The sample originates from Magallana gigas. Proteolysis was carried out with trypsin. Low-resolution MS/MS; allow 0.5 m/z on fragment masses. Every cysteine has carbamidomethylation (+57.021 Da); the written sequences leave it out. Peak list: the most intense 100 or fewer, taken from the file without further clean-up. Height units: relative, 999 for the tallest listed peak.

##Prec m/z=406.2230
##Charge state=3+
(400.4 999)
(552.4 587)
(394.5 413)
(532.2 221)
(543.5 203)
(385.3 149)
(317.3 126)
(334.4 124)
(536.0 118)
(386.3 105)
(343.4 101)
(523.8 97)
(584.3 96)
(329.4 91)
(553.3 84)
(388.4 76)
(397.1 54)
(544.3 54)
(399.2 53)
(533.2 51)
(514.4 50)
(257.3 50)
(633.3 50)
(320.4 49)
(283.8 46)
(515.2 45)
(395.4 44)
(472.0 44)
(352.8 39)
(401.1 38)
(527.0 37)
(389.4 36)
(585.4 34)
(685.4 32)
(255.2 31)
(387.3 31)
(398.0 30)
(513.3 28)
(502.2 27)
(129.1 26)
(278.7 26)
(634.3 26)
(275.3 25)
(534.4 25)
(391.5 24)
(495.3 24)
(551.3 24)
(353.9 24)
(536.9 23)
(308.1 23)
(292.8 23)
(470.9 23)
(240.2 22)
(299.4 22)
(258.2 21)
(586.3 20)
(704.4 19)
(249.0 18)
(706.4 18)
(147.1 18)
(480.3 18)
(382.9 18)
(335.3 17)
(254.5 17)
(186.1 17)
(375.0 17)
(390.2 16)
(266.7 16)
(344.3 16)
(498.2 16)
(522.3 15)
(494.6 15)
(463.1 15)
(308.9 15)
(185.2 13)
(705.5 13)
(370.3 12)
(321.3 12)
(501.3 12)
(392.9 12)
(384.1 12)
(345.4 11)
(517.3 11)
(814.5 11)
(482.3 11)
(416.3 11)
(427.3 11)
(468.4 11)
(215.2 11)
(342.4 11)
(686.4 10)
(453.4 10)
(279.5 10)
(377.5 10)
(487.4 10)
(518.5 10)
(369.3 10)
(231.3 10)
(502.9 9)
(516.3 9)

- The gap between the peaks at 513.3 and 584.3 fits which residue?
  The interval measures 71.0 and matches alanine (A), residue mass 71.0.

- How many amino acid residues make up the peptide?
  A total of 11 residues.

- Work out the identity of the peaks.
  400.4 (p-H2O³⁺); 552.4 (y10²⁺); 532.2 (y4); 543.5 (y10-H2O²⁺); 385.3 (y3-H2O); 317.3 (y5²⁺); 334.4 (b7-H2O²⁺); 536.0 (b10²⁺); 343.4 (b7²⁺); 523.8 (y9²⁺); 584.3 (b6); 533.2 (y4 iso1); 633.3 (y5); 352.8 (y6²⁺); 585.4 (b6 iso1); 685.4 (b7); 513.3 (b5); 634.3 (y5 iso1); 275.3 (y2); 292.8 (b6²⁺); 686.4 (b7 iso1)

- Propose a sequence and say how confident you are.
  LGKVDATEQQK - 0.99

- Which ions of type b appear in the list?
  b5, b6, b7 and b10.

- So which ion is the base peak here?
  Peak m/z 400.4 -> p-H2O³⁺: the whole peptide after loss of water.

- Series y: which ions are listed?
  y2, y4, y5, y6, y9 and y10.